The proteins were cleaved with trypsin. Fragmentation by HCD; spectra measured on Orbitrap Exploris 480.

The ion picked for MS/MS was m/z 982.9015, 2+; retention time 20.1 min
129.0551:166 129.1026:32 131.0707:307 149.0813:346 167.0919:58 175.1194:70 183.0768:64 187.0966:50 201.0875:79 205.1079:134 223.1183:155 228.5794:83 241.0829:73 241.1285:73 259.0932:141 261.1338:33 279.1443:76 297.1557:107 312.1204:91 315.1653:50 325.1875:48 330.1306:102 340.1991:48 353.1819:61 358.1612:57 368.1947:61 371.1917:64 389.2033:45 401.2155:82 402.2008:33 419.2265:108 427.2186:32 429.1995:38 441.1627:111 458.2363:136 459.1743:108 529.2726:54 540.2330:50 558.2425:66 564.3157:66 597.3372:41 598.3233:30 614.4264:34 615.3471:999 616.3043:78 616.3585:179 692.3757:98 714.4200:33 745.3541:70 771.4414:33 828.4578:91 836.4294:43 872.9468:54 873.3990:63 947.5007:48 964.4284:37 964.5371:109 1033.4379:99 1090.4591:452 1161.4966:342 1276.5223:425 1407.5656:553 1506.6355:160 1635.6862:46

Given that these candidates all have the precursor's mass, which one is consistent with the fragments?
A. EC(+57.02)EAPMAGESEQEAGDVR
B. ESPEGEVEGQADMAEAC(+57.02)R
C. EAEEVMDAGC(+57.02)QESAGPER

The answer is C. Matched ions (b and y): 1 for A, 1 for B and 17 for C.

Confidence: 99%
Annotated peaks: 1407.5656: y13; 1090.4591: y10; 1276.5223: y12; 1161.4966: y11; 1506.6355: y14; 259.0932: int EE; 458.2363: y4; 441.1627: b4-H2O; 459.1743: b4; 330.1306: b3; 1033.4379: y9; 312.1204: b3-H2O; 401.2155: y3; 201.0875: b2; 616.3043: y6; 241.0829: int EE-H2O; 175.1194: y1; 745.3541: y7; 558.2425: b5; 183.0768: b2-H2O; 358.1612: int EEV; 529.2726: y5; 540.2330: b5-H2O; 1635.6862: y15; 429.1995: int AEEV